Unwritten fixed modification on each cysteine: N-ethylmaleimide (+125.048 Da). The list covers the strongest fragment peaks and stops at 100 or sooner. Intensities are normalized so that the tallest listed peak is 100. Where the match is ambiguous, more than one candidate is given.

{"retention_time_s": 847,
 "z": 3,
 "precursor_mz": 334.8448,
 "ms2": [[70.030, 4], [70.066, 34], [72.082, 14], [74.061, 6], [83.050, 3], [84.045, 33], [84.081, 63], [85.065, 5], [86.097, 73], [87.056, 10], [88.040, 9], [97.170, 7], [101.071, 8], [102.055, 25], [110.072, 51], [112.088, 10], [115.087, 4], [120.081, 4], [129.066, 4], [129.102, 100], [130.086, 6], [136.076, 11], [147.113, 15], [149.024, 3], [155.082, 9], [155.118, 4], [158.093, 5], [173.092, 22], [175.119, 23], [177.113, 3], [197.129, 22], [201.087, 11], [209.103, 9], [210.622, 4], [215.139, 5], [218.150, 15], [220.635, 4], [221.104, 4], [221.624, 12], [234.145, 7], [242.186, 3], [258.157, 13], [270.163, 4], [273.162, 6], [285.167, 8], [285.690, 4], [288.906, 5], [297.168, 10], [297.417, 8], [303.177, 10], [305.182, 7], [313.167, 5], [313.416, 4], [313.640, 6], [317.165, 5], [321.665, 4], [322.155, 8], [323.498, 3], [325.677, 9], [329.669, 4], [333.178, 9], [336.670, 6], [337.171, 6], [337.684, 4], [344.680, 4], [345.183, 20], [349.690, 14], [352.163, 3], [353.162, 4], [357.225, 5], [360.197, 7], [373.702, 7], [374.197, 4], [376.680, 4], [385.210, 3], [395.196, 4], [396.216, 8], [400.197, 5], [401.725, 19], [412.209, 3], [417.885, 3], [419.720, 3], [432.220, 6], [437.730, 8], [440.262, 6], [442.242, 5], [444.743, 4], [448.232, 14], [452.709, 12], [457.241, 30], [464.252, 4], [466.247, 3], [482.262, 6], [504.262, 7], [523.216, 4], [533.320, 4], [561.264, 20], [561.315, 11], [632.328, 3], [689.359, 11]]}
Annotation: y1 175.119; y2 303.177; y3 432.220; y4 561.264; y5 689.359; y5++ 345.183; y6++ 401.725; y7++ 466.247; b2 201.087; y1-NH3 158.093; y5-NH3++ 336.670; y7-H2O++ 457.241; a2 173.092; immonium E-H2O 84.045; immonium K-NH3 84.081; immonium L/I 86.097; immonium Q 101.071; immonium E 102.055; immonium R-NH3 112.088
Top hit: AEIKEEQR
Match confidence: very strong, 99%
Theoretical neutral mass: 1001.5142 Da | Matched intensity: 36% | Cleavages seen: 7 of 7 | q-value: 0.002 | Organism: Drosophila melanogaster | Precursor neutral mass: 1001.513 Da
Likely also present: RQYLHASK (3+, m/z 334.85): y1 147.113; y2 234.145; b2 285.167; y3 305.182; y4 442.242; b3 448.232; b4 561.315

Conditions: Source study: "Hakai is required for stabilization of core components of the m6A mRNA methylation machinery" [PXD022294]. Organism: Drosophila melanogaster. The sample: strain: S2R+; material: cells; genotype: control knockdown (lacZ dsRNA). Protein cleavage by trypsin. Fragmentation by HCD; spectra measured on Q Exactive Plus.